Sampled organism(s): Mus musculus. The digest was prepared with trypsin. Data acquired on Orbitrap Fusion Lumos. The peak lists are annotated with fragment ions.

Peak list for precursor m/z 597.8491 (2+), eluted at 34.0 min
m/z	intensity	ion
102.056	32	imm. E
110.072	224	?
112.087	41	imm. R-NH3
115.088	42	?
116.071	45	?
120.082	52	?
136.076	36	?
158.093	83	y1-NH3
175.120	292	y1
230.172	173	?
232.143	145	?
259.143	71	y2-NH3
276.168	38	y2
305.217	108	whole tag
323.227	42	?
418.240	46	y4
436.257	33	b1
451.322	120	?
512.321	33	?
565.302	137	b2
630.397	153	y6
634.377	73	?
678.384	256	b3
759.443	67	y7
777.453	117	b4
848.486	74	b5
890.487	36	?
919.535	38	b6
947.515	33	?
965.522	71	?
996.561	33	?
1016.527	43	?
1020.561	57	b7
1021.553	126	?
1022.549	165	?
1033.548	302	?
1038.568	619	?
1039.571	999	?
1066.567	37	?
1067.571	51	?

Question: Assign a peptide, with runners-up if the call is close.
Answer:
1. (+304.21)-MELVAATR - firm

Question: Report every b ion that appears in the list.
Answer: b1, b2, b3, b4, b5, b6 and b7.